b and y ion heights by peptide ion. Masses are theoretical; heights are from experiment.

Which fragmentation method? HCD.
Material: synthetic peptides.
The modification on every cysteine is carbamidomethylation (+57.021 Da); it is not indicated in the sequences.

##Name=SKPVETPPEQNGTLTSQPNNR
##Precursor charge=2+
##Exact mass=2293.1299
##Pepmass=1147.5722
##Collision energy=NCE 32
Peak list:
1882.889;7.00 <y17+>
1753.846;15.00 <y16+>
1652.799;79.00 <y15+>
1555.746;21.00 <y14+>
1458.693;3.00 <y13+>
1329.651;7.00 <y12+>
1201.592;10.00 <y11+>
1087.549;11.00 <y10+>
1040.009;23.00 <y19++>
929.480;6.00 <y8+>
877.427;7.00 <y16++>
826.903;100.00 <y15++>
816.396;14.00 <y7+>
778.377;5.00 <y14++>
739.398;4.00 <b7+>
715.348;8.00 <y6+>
642.346;20.00 <b6+>
628.316;4.00 <y5+>
541.298;5.00 <b5+>
500.258;31.01 <y4+>
412.255;3.00 <b4+>
216.134;6.00 <b2+>
175.119;4.00 <y1+>
//

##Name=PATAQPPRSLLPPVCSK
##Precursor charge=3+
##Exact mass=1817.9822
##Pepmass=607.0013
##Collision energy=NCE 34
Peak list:
1350.756;13.00 <y12+>
1253.703;2.00 <y11+>
1132.647;12.00 <b11+>
1019.563;4.00 <b10+>
1000.550;3.00 <y9+>
861.472;45.00 <y16++>
825.953;58.01 <y15++>
800.433;4.00 <y7+>
775.430;24.00 <y14++>
739.911;8.00 <y13++>
713.414;4.00 <b14++>
687.349;100.00 <y6+>
675.882;68.99 <y12++>
663.880;2.00 <b13++>
663.346;2.00 <b7+>
627.355;5.00 <y11++>
615.354;9.00 <b12++>
590.297;24.00 <y5+>
566.827;23.00 <b11++>
566.293;2.00 <b6+>
510.285;9.00 <b10++>
493.244;3.00 <y4+>
469.241;9.00 <b5+>
453.743;3.00 <b9++>
394.175;56.98 <y3+>
344.178;9.00 <y6++>
341.182;9.00 <b4+>
270.145;23.00 <b3+>
234.145;33.01 <y2+>
169.097;52.98 <b2+>
147.113;31.01 <y1+>
//

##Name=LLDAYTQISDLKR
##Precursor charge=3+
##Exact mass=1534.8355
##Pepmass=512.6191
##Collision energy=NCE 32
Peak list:
1309.675;2.00 <y11+>
1194.648;3.00 <y10+>
1123.611;12.00 <y9+>
960.547;74.02 <y8+>
859.500;52.98 <y7+>
731.441;81.98 <y6+>
711.883;21.00 <y12++>
655.341;56.01 <y11++>
618.357;100.00 <y5+>
597.828;24.00 <y10++>
576.303;2.00 <b5+>
562.309;30.00 <y9++>
531.325;15.00 <y4+>
480.777;36.01 <y8++>
430.253;7.00 <y7++>
416.298;26.00 <y3+>
413.239;3.00 <b4+>
366.224;2.00 <y6++>
342.202;13.00 <b3+>
309.682;2.00 <y5++>
303.214;7.00 <y2+>
227.175;31.01 <b2+>
208.653;1.00 <y3++>
175.119;24.00 <y1+>
//

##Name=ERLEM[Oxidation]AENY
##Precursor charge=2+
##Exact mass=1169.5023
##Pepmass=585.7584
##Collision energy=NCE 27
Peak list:
989.436;50.00 <b8+>
875.393;100.00 <b7+>
746.350;50.98 <b6+>
675.313;40.99 <b5+>
643.239;1.00 <y5+>
528.278;21.00 <b4+>
496.204;8.00 <y4+>
495.221;11.00 <b8++>
438.200;18.01 <b7++>
425.167;3.00 <y3+>
399.235;4.00 <b3+>
373.679;11.00 <b6++>
338.160;10.00 <b5++>
296.124;50.98 <y2+>
286.151;7.00 <b2+>
182.081;45.00 <y1+>
//

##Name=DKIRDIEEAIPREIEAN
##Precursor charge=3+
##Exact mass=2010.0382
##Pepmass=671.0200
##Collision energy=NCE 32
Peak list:
1183.632;5.00 <b10+>
1141.585;3.00 <y10+>
1070.548;28.00 <b9+>
1012.542;6.00 <y9+>
999.511;10.00 <b8+>
941.505;8.00 <y8+>
940.000;43.99 <b16++>
904.481;83.98 <b15++>
884.465;5.00 <y15++>
870.468;8.00 <b7+>
839.960;13.00 <b14++>
828.421;93.02 <y7+>
827.923;2.00 <y14++>
741.425;4.00 <b6+>
731.368;2.00 <y6+>
718.896;2.00 <b12++>
628.341;7.00 <b5+>
592.320;9.00 <b10++>
535.777;52.00 <b9++>
500.259;20.00 <b8++>
471.256;5.00 <y8++>
435.738;9.00 <b7++>
414.714;6.00 <y7++>
371.216;4.00 <b6++>
366.188;2.00 <y6++>
357.213;5.00 <b3+>
333.140;2.00 <y3+>
314.674;6.00 <b5++>
244.129;3.00 <b2+>
204.098;29.00 <y2+>
133.061;100.00 <y1+>
//

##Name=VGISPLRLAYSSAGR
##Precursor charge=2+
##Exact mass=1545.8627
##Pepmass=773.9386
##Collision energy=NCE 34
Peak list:
1390.780;39.18 <y13+>
1372.758;37.84 <b14+>
1315.737;17.57 <b13+>
1244.700;17.57 <b12+>
1157.668;16.21 <b11+>
1070.636;24.33 <b10+>
907.572;21.62 <b9+>
836.535;5.40 <b8+>
824.426;78.37 <y8+>
724.404;14.87 <y14++>
723.451;24.33 <b7+>
711.342;75.68 <y7+>
695.894;16.21 <y13++>
640.305;43.24 <y6+>
639.352;24.33 <y12++>
595.836;41.89 <y11++>
535.821;5.40 <b10++>
490.767;5.40 <y9++>
477.242;29.74 <y5+>
454.266;9.46 <b5+>
390.210;20.28 <y4+>
357.213;28.37 <b4+>
303.178;13.51 <y3+>
270.181;35.13 <b3+>
232.140;12.16 <y2+>
175.119;100.00 <y1+>
157.097;21.62 <b2+>
//

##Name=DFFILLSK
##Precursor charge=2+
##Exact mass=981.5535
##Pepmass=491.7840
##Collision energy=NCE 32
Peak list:
720.465;100.00 <y6+>
573.397;52.98 <y5+>
523.255;3.00 <b4+>
460.313;54.98 <y4+>
410.171;15.00 <b3+>
360.736;2.00 <y6++>
347.229;43.99 <y3+>
263.103;49.00 <b2+>
234.145;54.00 <y2+>
147.113;10.00 <y1+>
//